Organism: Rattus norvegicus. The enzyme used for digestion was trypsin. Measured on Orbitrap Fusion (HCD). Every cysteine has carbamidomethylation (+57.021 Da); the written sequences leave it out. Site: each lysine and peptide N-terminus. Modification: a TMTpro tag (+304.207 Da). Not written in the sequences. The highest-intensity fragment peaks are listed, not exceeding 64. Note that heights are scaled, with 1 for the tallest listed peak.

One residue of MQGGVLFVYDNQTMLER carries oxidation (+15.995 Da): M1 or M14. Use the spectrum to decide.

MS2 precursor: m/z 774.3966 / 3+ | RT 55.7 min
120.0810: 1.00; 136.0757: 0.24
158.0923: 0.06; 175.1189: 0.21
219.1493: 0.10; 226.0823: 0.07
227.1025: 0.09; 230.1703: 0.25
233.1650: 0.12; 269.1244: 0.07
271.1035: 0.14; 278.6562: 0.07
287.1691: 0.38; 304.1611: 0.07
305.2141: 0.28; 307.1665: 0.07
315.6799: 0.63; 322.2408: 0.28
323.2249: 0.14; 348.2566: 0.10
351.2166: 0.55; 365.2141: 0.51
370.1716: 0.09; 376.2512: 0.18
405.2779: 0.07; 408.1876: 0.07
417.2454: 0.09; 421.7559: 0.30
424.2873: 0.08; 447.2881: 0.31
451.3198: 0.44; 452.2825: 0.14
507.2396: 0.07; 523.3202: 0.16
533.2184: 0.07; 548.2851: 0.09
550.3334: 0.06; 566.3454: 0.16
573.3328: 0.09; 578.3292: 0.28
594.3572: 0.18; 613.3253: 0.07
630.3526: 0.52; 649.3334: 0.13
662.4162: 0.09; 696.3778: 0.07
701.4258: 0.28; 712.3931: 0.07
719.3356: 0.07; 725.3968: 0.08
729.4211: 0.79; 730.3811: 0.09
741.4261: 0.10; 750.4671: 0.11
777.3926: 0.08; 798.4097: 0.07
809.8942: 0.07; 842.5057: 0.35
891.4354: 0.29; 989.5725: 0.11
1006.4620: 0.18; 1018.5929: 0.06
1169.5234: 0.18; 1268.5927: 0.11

Answer: M1 (M(+15.99)QGGVLFVYDNQTMLER). y7 at 891.4354, y8 at 1006.4620 and y9 at 1169.5234 can be explained by M1 but not by M14.

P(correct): 90%
Explained peaks: 120.0810: imm(F) | 136.0757: imm(Y) | 158.0923: y1-NH3 | 175.1189: y1 | 304.1611: y2 | 305.2141: tag ion | 417.2454: y3 | 548.2851: y4 | 573.3328: b3-CH4SO | 630.3526: b4-CH4SO | 649.3334: y5 | 729.4211: b5-CH4SO | 777.3926: y6 | 842.5057: b6-CH4SO | 891.4354: y7 | 989.5725: b7-CH4SO | 1006.4620: y8 | 1169.5234: y9 | 1268.5927: y10